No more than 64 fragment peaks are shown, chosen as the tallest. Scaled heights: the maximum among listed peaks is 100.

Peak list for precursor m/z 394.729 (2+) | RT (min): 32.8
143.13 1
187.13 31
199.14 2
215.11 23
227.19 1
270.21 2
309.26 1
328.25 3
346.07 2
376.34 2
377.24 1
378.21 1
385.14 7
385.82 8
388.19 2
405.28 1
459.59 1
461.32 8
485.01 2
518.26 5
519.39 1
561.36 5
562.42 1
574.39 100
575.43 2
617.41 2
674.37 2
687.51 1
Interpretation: TLLDAAGK (prob. 98%)
PTMs: none; Chemical formula: C34H61N9O12; Calculated monoisotopic mass: 787.4440 Da; Matched intensity: 80%; Backbone bonds with an ion: 2 of 7; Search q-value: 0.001; Neutral mass: 787.443 Da; Stretches of unproven order: T1-L2, D4-K8
Interpreted peaks: 574.39 [y6], 187.13 [a2], 215.11 [b2], 385.82 [precursor-H2O++], 461.32 [y5], 328.25 [b3], 575.43 [y6 13C]

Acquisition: Cell pellets sonicated, proteins separated by SDS-PAGE with in-gel digestion, or S-Trap plus basic pH reversed-phase fractionation for pairwise pellets; supernatants enriched with StrataClean beads then gel. C18 nanoLC, CID data-dependent MS/MS on LTQ Orbitrap, Velos Pro or Elite. Experimental condition: medium: YCFA medium. The protease here was trypsin. Fragmentation technique: CID. Fragment tolerance: 0.5 m/z.